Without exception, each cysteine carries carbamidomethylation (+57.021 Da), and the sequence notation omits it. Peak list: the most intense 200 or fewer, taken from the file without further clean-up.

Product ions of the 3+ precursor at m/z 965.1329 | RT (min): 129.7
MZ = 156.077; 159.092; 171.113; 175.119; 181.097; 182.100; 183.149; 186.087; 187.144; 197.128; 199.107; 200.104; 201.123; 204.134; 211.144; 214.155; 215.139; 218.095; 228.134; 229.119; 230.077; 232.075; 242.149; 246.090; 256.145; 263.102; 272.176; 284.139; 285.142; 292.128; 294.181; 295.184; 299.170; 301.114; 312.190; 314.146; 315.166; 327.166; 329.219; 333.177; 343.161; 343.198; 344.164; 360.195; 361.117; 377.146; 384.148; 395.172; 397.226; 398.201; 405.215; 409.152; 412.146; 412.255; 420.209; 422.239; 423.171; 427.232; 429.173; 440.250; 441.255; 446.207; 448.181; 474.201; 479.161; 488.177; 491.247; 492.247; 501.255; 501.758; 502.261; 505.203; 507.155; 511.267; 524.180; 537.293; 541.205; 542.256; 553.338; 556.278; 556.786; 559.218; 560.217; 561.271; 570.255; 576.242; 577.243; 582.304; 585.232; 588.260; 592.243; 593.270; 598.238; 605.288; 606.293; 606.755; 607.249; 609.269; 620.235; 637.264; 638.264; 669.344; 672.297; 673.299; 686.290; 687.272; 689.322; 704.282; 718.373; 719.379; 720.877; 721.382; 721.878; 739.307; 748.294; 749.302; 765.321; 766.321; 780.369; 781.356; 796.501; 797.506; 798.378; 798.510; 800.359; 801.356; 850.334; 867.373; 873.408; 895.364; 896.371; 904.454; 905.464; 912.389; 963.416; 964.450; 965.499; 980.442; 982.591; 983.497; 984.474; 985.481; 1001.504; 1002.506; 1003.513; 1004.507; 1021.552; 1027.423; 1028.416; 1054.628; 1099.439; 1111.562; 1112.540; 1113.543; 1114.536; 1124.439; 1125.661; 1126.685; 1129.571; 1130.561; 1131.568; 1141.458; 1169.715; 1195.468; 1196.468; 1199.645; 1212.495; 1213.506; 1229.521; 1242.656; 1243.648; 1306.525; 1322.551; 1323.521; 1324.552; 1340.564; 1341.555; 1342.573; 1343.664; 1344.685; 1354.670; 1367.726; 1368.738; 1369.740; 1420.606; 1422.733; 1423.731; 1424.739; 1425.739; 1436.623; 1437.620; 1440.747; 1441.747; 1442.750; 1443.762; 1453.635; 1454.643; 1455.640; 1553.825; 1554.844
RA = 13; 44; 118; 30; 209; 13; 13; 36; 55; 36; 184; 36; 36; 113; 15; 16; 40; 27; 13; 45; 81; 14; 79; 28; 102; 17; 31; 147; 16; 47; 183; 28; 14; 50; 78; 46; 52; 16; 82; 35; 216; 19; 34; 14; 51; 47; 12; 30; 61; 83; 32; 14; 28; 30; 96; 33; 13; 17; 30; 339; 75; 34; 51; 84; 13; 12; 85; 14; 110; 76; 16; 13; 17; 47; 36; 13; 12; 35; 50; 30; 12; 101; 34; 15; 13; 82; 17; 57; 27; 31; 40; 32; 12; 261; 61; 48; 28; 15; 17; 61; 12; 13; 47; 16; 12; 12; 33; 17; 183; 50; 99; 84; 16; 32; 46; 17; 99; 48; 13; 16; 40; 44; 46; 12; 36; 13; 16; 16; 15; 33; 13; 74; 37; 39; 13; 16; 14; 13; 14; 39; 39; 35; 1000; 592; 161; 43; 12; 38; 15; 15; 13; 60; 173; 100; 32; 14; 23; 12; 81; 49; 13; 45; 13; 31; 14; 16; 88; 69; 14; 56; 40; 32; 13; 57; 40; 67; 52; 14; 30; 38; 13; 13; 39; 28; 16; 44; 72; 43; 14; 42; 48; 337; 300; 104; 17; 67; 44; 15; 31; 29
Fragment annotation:
* 204.134 = y2 +GK
* 333.177 = y3 +E
* 420.209 = y4 +S
* 491.247 = y5 +A
* 605.288 = y6 +N
* 718.373 = y7 +I
* 904.454 = y8 +W
* 1001.504 = y9 +P
* 501.255 = y9²⁺
* 1129.571 = y10 +Q
* 1242.656 = y11 +L
* 1440.747 = y13 +PT
* 720.877 = y13²⁺
* 1553.825 = y14 +L
* 229.119 = b2 +LD
* 343.161 = b3 +N
* 474.201 = b4 +M
* 637.264 = b5 +Y
* 765.321 = b6 +Q
* 912.389 = b7 +F
* 1027.423 = b8 +D
* 1141.458 = b9 +N
* 1212.495 = b10 +A
* 1340.564 = b11 +Q
* 1453.635 = b12 +L
* 588.260 = y6-NH3
* 983.497 = y9-H2O
* 984.474 = y9-NH3
* 1111.562 = y10-H2O
* 1112.540 = y10-NH3
* 556.278 = y10-H2O²⁺
* 1422.733 = y13-H2O
* 1423.731 = y13-NH3
* 620.235 = b5-NH3
* 748.294 = b6-NH3
* 895.364 = b7-NH3
* 1124.439 = b9-NH3
* 1195.468 = b10-NH3
* 1322.551 = b11-H2O
* 1323.521 = b11-NH3
* 1436.623 = b12-NH3
* 201.123 = a2
* 315.166 = a3
* 446.207 = a4
* 609.269 = a5
* 171.113 = int. PT-CO
* 181.097 = int. PT-H2O
* 183.149 = int. LP-CO
* 186.087 = int. NA
* 187.144 = int. TL-CO
* 197.128 = int. TL-H2O
* 199.107 = int. PT
* 200.104 = int. AQ
* 211.144 = int. LP
* 214.155 = int. QL-CO
* 215.139 = int. TL
* 218.095 = int. NM-CO
* 228.134 = int. IN
* 230.077 = int. DN
* 242.149 = int. QL
* 246.090 = int. NM
* 256.145 = int. PW-CO
* 263.102 = int. FD
* 284.139 = int. PW
* 292.128 = int. YQ
* 294.181 = int. LPT-H2O
* 299.170 = int. INA
* 301.114 = int. DNA
* 312.190 = int. LPT
* 314.146 = int. NAQ
* 343.198 = int. TLQ
* 361.117 = int. DNM
* 377.146 = int. FDN
* 397.226 = int. PWI
* 409.152 = int. NMY
* 423.171 = int. MYQ
* 427.232 = int. NAQL
* 429.173 = int. DNAQ
* 440.250 = int. QLPT
* 448.181 = int. FDNA
* 505.203 = int. QFDN
* 511.267 = int. PWIN
* 524.180 = int. DNMY
* 582.304 = int. PWINA
* 159.092 = immonium W
* 182.100 = int. PT-H2O 13C
* 285.142 = int. PW 13C
* 295.184 = int. LPT-H2O 13C
* 344.164 = b3 13C
* 441.255 = int. QLPT 13C
* 492.247 = y5 13C
* 501.758 = y9²⁺ 13C
* 502.261 = y9²⁺ 13C2
* 606.293 = y6 13C
* 638.264 = b5 13C
* 719.379 = y7 13C
* 721.382 = y13²⁺ 13C
* 721.878 = y13²⁺ 13C2
* 749.302 = b6-NH3 13C
* 766.321 = b6 13C
* 896.371 = b7-NH3 13C
* 905.464 = y8 13C
* 985.481 = y9-NH3 13C
* 1002.506 = y9 13C
* 1003.513 = y9 13C2
* 1113.543 = y10-NH3 13C
* 1196.468 = b10-NH3 13C
* 1213.506 = b10 13C
* 1424.739 = y13-NH3 13C
* 1425.739 = y13-NH3 13C2
* 1437.620 = b12-NH3 13C
* 1441.747 = y13 13C
* 1442.750 = y13 13C2
* 1443.762 = y13 13C3
* 1454.643 = b12 13C
* 1455.640 = b12 13C2
Putative peptide: LDNMYQFDNAQLPTLQPWINASEGK [99%]
Error: +0.6 ppm
Cleavages seen: 21 of 24
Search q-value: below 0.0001
From protein: Oligopeptide ABC transporter, periplasmic oligopeptide-binding protein (SPO0560, Q5LVY4)
Protein positions: 244-268
Species: Ruegeria pomeroyi

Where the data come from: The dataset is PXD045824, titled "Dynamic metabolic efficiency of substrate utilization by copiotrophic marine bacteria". Species listed for the study: Alteromonas macleodii and Ruegeria pomeroyi DSS-3. Sample conditions: strain: DSS-3; material: cells; medium: acetate. Peptides were produced with trypsin as the protease. Instrument of acquisition: Orbitrap Fusion.